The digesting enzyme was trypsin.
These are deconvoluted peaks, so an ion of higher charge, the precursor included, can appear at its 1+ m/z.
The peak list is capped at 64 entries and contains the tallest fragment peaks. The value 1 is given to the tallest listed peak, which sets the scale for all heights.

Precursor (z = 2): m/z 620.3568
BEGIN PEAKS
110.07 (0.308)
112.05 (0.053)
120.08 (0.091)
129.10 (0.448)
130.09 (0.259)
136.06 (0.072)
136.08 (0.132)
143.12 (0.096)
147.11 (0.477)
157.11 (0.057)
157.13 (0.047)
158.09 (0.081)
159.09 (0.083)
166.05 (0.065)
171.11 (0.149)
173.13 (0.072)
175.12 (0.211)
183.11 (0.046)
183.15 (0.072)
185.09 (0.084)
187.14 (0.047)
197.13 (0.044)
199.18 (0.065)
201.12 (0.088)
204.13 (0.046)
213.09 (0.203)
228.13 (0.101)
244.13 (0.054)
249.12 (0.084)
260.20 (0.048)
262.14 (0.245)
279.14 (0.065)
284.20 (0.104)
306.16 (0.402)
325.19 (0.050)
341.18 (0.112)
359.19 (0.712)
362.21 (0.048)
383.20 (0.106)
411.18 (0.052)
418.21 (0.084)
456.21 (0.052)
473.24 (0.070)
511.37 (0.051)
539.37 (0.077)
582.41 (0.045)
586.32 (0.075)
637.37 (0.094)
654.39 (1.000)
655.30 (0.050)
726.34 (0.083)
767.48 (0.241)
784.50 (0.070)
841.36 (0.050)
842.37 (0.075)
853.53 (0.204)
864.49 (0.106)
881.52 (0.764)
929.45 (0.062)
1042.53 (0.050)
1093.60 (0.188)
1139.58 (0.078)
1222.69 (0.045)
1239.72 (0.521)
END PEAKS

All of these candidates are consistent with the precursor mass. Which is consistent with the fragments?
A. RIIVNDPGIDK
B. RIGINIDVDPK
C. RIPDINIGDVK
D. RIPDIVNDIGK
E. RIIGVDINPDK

Answer: E (RIIGVDINPDK).

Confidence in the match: 99%
Interpreted peaks: 129.10 (y1-H2O), 130.09 (y1-NH3), 143.12 (internal-IG-CO), 147.11 (y1), 171.11 (internal-IG), 185.09 (internal-PD-CO), 213.09 (internal-PD), 228.13 (internal-IN), 244.13 (y2-H2O), 262.14 (y2), 284.20 (internal-IIG), 325.19 (internal-INP), 341.18 (y3-H2O), 359.19 (y3), 456.21 (y4-NH3), 473.24 (y4), 511.37 (a5), 539.37 (b5), 586.32 (y5), 637.37 (b6-NH3), 654.39 (b6), 767.48 (b7), 853.53 (a8), 864.49 (b8-NH3), 881.52 (b8), 1093.60 (b10), 1239.72 (parent)